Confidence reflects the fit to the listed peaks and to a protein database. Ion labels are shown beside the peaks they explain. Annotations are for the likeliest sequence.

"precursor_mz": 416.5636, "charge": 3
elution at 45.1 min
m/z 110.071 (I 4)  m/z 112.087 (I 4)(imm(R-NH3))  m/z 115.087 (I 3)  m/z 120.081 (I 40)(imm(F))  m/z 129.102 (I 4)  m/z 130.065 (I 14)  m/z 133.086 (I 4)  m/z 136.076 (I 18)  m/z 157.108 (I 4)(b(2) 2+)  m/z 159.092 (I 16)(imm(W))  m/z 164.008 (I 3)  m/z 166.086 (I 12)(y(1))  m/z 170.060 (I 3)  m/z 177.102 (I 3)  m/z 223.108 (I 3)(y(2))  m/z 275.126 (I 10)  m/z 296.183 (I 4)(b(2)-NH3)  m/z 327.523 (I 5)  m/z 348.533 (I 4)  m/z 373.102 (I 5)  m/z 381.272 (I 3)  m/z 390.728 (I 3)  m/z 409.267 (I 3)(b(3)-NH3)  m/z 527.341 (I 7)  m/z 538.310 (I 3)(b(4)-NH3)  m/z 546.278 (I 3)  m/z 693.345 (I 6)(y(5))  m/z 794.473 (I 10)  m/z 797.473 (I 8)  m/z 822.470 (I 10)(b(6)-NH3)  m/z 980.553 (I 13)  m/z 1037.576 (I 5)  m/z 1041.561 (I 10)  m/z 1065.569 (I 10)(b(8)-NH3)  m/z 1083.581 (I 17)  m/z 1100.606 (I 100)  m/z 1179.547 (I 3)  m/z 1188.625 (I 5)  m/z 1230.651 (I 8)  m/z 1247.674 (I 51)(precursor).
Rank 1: RRLEQRWGF (99%)
Molecular formula: C56H86N20O13
Cleavages seen: 4 of 8
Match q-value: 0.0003
Taxon: Homo sapiens
Neutral mass: 1246.669 Da
Order not fixed by the main ion series: L3-E4, Q5-W7

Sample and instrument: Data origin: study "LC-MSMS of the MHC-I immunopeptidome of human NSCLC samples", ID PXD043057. Sample source (organism): Homo sapiens. Experimental condition: material: lung tumor tissue; clinical group: non-small cell lung carcinoma; extract: MHC class I immunoprecipitation (W6/32), eluted peptides. Take into account that no protease digestion was applied to these peptides. What were the spectra measured on? orbitrap.